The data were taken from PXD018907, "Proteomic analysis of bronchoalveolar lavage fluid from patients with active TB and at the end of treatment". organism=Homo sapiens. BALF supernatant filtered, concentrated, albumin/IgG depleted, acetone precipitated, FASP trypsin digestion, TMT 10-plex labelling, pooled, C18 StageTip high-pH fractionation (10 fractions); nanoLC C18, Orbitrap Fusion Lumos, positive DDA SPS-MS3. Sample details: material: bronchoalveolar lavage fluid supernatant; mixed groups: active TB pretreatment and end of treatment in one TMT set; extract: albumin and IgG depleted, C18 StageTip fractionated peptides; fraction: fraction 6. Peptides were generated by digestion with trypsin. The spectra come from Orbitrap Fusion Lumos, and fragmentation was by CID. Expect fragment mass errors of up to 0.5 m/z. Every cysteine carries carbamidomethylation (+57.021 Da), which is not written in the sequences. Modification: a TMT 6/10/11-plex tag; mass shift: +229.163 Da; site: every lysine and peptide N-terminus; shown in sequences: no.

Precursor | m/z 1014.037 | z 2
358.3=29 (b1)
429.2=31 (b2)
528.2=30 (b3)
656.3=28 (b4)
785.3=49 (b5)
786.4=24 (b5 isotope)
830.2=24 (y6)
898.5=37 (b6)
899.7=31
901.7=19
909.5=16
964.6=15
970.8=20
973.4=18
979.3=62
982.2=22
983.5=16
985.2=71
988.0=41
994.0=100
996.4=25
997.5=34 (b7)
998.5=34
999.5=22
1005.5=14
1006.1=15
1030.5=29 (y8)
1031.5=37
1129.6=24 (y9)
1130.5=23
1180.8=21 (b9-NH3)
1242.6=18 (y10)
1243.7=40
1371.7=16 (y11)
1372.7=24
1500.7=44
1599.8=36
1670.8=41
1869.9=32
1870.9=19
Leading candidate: QAVQELVSLYYEEAR, probability 0.99
Monoisotopic mass: 2026.0574 Da; Matched intensity: 32%; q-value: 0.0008; Order not shown by the fragments: S8-L9, Y10-R15